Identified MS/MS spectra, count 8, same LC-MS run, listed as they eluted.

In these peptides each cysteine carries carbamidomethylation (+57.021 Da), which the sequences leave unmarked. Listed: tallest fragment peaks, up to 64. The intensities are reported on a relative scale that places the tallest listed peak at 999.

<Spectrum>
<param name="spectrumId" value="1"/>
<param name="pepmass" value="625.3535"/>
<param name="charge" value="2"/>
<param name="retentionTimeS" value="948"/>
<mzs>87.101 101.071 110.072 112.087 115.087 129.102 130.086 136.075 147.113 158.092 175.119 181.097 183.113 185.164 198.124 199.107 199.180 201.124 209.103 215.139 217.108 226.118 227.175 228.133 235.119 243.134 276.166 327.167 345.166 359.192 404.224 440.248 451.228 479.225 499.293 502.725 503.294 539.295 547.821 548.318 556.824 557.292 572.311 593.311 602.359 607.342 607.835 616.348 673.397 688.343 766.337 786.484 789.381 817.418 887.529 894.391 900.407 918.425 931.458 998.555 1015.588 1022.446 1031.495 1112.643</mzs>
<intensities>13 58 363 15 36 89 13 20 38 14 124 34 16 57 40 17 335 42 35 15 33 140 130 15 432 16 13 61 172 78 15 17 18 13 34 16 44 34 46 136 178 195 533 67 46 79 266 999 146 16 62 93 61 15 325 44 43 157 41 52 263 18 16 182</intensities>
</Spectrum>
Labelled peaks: 101.071 -> imm(Q); 110.072 -> imm(H); 112.087 -> imm(R-NH3); 158.092 -> y1-NH3; 175.119 -> y1; 198.124 -> internal-PQ-CO; 215.139 -> internal-TI; 217.108 -> b2-H2O; 226.118 -> internal-PQ; 228.133 -> internal-VQ; 235.119 -> b2; 276.166 -> y2; 327.167 -> internal-PQT; 345.166 -> b3-H2O; 404.224 -> y3; 440.248 -> internal-PQTI; 499.293 -> y9-H2O 2+; 503.294 -> y4; 547.821 -> y10-H2O 2+; 556.824 -> y10 2+; 602.359 -> y5; 616.348 -> prec-H2O 2+; 673.397 -> y6; 786.484 -> y7; 887.529 -> y8; 998.555 -> y9-NH3; 1015.588 -> y9; 1112.643 -> y10
Interpretation: HPQTIAVVQTR
Chance of being right: 99%
Modifications: none | Formula: C54H92N18O16 | Precursor mass error: -1.1 ppm | Bond coverage: 10 of 10

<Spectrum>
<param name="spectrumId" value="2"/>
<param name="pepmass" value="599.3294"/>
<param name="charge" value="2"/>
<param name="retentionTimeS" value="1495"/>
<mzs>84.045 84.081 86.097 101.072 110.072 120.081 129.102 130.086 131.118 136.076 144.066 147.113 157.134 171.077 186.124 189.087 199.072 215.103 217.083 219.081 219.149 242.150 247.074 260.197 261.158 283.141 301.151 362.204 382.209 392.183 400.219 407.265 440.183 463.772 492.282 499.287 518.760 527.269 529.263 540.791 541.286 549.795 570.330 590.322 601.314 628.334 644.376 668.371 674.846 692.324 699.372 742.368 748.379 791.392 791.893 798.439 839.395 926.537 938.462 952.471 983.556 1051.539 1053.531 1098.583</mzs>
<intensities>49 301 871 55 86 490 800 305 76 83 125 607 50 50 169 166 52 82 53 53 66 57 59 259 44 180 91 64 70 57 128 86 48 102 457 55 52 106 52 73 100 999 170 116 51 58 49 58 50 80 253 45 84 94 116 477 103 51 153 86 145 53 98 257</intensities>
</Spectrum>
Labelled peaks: 84.045 -> imm(E-H2O); 84.081 -> imm(K-NH3); 86.097 -> imm(L/I); 120.081 -> imm(F); 129.102 -> y1-H2O; 130.086 -> y1-NH3; 136.076 -> imm(Y); 147.113 -> y1; 186.124 -> internal-GK; 215.103 -> b2; 260.197 -> y2; 261.158 -> internal-FL; 301.151 -> internal-N[+0.9840]GK; 382.209 -> b4-H2O; 392.183 -> internal-VEY; 400.219 -> b4; 407.265 -> y3; 440.183 -> internal-EYF; 463.772 -> y7 2+; 492.282 -> y8 2+; 499.287 -> b5; 540.791 -> y9-H2O 2+; 541.286 -> y9-NH3 2+; 549.795 -> y9 2+; 570.330 -> y4; 590.322 -> prec-H2O 2+; 628.334 -> b6; 699.372 -> y5; 791.392 -> b7; 798.439 -> y6; 926.537 -> y7; 938.462 -> b8; 983.556 -> y8; 1051.539 -> b9; 1098.583 -> y9
Interpretation: VN[+0.9840]GKVEYFLK
Chance of being right: 99%
Modifications: deamidation on N2 | Formula: C57H88N12O16 | Precursor mass error: +0.1 ppm | Bond coverage: 9 of 9

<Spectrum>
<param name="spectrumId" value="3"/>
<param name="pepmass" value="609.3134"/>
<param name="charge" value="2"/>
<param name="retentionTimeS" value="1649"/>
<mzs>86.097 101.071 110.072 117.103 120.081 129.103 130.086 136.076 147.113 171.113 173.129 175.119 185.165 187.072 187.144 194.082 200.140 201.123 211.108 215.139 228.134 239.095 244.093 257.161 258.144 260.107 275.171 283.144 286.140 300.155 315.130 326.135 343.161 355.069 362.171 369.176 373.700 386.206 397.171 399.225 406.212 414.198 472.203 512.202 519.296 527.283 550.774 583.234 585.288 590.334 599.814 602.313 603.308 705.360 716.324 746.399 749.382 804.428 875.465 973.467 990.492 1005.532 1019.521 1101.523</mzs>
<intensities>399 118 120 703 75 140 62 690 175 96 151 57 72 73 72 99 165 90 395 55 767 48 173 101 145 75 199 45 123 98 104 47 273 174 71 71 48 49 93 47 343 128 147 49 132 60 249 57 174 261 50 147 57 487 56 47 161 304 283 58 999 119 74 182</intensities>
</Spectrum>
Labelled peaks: 86.097 -> imm(L/I); 101.071 -> imm(Q); 129.103 -> y1-H2O; 130.086 -> y1-NH3; 147.113 -> y1; 171.113 -> internal-AV; 187.072 -> internal-DA; 200.140 -> a2; 211.108 -> b2-NH3; 228.134 -> b2; 244.093 -> internal-QD; 257.161 -> y2-H2O; 258.144 -> y2-NH3; 260.107 -> internal-MQ; 275.171 -> y2; 286.140 -> internal-DAV; 300.155 -> internal-DAL; 315.130 -> internal-QDA; 326.135 -> b3-NH3; 343.161 -> b3; 386.206 -> a4; 397.171 -> b4-NH3; 399.225 -> internal-VDAL; 406.212 -> y3; 414.198 -> b4; 519.296 -> y4; 550.774 -> y10-H2O 2+; 590.334 -> y5; 705.360 -> y6; 804.428 -> y7; 875.465 -> y8; 973.467 -> y9-NH3; 990.492 -> y9; 1101.523 -> y10-NH3
Interpretation: VQDAVDALMQK
Chance of being right: 99%
Modifications: none | Formula: C51H88N14O18S | Precursor mass error: +0.1 ppm | Bond coverage: 9 of 10

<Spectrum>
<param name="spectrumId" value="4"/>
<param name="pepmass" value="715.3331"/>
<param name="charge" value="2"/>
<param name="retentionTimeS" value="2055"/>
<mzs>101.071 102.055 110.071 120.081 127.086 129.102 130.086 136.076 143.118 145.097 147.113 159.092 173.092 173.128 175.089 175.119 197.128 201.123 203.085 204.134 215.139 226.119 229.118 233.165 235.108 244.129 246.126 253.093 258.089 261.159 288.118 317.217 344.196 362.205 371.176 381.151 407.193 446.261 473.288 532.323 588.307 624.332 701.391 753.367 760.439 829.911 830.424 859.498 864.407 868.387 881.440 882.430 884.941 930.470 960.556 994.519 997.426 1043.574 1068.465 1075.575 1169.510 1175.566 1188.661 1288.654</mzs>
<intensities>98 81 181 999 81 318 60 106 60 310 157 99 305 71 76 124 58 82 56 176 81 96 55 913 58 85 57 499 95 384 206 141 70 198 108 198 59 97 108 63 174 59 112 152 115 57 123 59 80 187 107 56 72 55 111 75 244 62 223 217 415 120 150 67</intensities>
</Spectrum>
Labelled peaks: 102.055 -> imm(E); 120.081 -> imm(F); 129.102 -> y1-H2O; 130.086 -> y1-NH3; 147.113 -> y1; 197.128 -> internal-LT-H2O; 204.134 -> y2; 215.139 -> internal-LT; 233.165 -> a2; 261.159 -> b2; 317.217 -> y3; 344.196 -> b3-H2O; 362.205 -> b3; 446.261 -> y4; 753.367 -> y6; 868.387 -> y7; 997.426 -> y8; 1068.465 -> y9; 1169.510 -> y10
Interpretation: FLTAEDCFELGK
Chance of being right: 90%
Modifications: only the fixed ones | Formula: C64H96N14O21S | Precursor mass error: -5.5 ppm | Bond coverage: 9 of 11
Likely also present: TADFLQEYVTNK, charge 2, m/z 714.86; its peaks: 173.092 -> b2; 288.118 -> b3; 624.332 -> y5; 881.440 -> y7; 994.519 -> y8

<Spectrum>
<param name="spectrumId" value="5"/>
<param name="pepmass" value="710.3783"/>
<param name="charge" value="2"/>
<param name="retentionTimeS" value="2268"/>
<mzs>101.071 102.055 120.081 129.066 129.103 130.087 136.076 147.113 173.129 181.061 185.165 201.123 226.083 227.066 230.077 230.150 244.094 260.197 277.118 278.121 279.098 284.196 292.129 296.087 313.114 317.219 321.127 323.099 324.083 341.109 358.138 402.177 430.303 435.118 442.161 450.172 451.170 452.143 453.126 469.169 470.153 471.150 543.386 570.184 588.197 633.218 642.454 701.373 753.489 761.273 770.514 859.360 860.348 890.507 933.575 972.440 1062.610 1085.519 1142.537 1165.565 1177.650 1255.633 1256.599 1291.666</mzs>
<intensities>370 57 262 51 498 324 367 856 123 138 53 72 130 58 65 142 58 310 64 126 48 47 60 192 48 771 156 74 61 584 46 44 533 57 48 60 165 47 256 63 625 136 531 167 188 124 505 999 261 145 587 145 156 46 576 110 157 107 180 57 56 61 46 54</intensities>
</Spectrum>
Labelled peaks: 101.071 -> a1; 102.055 -> imm(E); 129.103 -> y1-H2O; 130.087 -> y1-NH3; 136.076 -> imm(Y); 147.113 -> y1; 226.083 -> b2-H2O; 227.066 -> b2-NH3; 230.077 -> internal-N[+0.9840]N; 244.094 -> b2; 260.197 -> y2; 284.196 -> internal-LLG; 292.129 -> internal-YQ; 317.219 -> y3; 341.109 -> b3-NH3; 358.138 -> b3; 430.303 -> y4; 469.169 -> b4-H2O; 470.153 -> b4-NH3; 543.386 -> y5; 633.218 -> b5-NH3; 642.454 -> y6; 701.373 -> prec-H2O 2+; 753.489 -> y7-NH3; 761.273 -> b6-NH3; 770.514 -> y7; 859.360 -> b7-H2O; 860.348 -> b7-NH3; 933.575 -> y8; 972.440 -> b8-H2O; 1062.610 -> y9; 1085.519 -> b9-H2O; 1255.633 -> b11-H2O
Interpretation: QN[+0.9840]NEYQVLLGIK
Chance of being right: 90%
Not ruled out: QNN[+0.9840]EYQVLLGIK, probability 5%
The peaks do not settle the modification site.
Modifications: deamidation on N2 | Formula: C63H102N16O21 | Precursor mass error: +1.1 ppm | Bond coverage: 10 of 11

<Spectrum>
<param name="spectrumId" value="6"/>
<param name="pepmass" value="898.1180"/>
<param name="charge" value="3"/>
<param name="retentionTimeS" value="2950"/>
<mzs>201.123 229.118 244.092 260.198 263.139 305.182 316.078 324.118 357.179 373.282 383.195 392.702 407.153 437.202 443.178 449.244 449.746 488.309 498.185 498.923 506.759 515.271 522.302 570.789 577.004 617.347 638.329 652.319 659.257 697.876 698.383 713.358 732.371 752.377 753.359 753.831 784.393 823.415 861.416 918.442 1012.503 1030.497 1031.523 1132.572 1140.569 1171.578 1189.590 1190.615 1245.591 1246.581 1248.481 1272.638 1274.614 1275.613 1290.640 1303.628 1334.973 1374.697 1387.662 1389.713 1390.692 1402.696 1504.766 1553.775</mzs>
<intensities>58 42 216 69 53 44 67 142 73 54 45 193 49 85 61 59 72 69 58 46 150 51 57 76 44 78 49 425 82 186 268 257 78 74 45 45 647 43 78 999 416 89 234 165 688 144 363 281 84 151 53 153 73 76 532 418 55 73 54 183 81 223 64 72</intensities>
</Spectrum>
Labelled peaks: 201.123 -> internal-IS; 229.118 -> internal-ID; 244.092 -> internal-DQ; 260.198 -> y2; 263.139 -> internal-YV; 357.179 -> b6 2+; 373.282 -> y3; 392.702 -> b7 2+; 407.153 -> internal-DQY; 449.244 -> b8 2+; 488.309 -> y4; 506.759 -> b9 2+; 570.789 -> b10 2+; 617.347 -> y5; 652.319 -> b11 2+; 713.358 -> b6; 732.371 -> y6; 752.377 -> b13 2+; 784.393 -> b7; 861.416 -> y7; 918.442 -> y8; 1012.503 -> b9; 1031.523 -> y9; 1132.572 -> y10; 1140.569 -> b10; 1171.578 -> y11-H2O; 1189.590 -> y11; 1272.638 -> y12-H2O; 1290.640 -> y12; 1303.628 -> b11; 1374.697 -> a12; 1389.713 -> y13; 1402.696 -> b12
Interpretation: [+42.0106]-RAEISNAIDQYVTGTIGEDEDLIK
Chance of being right: 99%
Modifications: acetylation on the N-terminus | Formula: C115H186N30O44 | Precursor mass error: +3.1 ppm | Bond coverage: 17 of 23

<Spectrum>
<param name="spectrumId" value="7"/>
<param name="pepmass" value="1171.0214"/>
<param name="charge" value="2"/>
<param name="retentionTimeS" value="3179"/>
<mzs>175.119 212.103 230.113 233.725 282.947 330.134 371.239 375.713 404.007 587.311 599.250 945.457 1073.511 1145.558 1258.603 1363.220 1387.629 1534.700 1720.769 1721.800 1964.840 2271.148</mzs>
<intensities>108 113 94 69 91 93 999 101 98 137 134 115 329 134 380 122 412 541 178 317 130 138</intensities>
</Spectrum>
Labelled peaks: 175.119 -> y1; 371.239 -> y3; 587.311 -> y5; 1073.511 -> y9; 1258.603 -> y11; 1387.629 -> y12; 1534.700 -> y13; 1720.769 -> y14
Interpretation: [+43.0058]-ASAFNSWFENAEEDLTDPVR
Chance of being right: 90%
Modifications: carbamylation on the N-terminus | Formula: C102H145N27O37 | Precursor mass error: -0.5 ppm | Bond coverage: 8 of 19

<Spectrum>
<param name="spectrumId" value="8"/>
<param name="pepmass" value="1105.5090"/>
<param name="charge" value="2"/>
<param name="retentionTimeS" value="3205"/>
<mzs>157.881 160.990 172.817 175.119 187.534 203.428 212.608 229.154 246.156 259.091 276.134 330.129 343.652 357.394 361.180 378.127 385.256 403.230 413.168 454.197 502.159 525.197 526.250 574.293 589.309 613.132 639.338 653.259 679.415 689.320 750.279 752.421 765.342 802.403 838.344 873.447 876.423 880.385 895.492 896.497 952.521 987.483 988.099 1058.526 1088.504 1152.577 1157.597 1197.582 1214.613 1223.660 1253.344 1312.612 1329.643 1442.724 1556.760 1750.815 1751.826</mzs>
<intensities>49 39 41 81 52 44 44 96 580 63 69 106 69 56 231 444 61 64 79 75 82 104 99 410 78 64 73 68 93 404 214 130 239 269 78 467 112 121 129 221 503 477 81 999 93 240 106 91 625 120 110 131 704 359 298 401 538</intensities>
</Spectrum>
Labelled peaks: 175.119 -> y1; 246.156 -> y2; 276.134 -> internal-FQ; 361.180 -> y3; 378.127 -> b3; 525.197 -> b4; 574.293 -> y5; 653.259 -> b5; 689.320 -> y6; 750.279 -> b6-NH3; 802.403 -> y7; 873.447 -> y8; 880.385 -> b7; 987.483 -> y9; 1058.526 -> y10; 1157.597 -> y11; 1197.582 -> y12-NH3; 1214.613 -> y12; 1312.612 -> y13-NH3; 1329.643 -> y13; 1442.724 -> y14; 1556.760 -> y15
Interpretation: DDFFQNLDGVANALDNVDAR isolated at M+1
Chance of being right: 90%
Modifications: none | Formula: C94H141N27O35 | Bond coverage: 16 of 19

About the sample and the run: Organism(s): Homo sapiens. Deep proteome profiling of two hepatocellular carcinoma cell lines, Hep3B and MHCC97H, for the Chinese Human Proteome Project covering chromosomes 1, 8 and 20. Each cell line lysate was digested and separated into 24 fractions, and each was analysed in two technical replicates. Cells lysed in 8 M urea, 50 mM NH4HCO3 and 5 mM IAA; sequential Lys-C/trypsin in-solution digestion; C18 Sep-Pak cleanup; 24 fractions; LC-MS/MS on Q Exactive; Mascot search against Swiss-Prot. Sample conditions: run type: fraction series; strain: Hep3B; material: cells; health: hepatocellular carcinoma; method: Q Exactive, data-dependent LC-MS/MS; fraction: fraction 5. Dissociation method: HCD.